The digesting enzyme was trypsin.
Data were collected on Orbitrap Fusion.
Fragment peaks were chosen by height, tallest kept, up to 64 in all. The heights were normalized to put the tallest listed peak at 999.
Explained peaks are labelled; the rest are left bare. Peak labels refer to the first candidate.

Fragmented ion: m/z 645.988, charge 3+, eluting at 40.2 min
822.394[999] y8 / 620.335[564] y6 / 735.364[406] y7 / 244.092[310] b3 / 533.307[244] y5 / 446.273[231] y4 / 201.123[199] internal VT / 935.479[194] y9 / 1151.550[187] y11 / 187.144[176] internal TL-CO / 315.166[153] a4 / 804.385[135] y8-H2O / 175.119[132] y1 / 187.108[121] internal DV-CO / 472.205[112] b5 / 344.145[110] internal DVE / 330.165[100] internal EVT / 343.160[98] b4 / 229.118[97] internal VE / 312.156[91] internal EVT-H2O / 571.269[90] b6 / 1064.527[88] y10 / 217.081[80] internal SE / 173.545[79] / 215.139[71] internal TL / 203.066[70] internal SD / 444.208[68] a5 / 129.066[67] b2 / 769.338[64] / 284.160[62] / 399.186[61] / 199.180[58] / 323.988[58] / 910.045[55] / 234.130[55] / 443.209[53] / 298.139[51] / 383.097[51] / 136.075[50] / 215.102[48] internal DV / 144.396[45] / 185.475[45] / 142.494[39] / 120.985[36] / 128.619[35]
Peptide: GADVEVTLSEISDSSGTIR (prob. 0.99)
Modified residues: none
Molecular formula: C79H134N22O34
Monoisotopic mass: 1934.9433 Da
Intensity explained: 85%
Observed mass: 1934.942 Da
Order taken from the database: G1-A2, T7-L8, G16-I18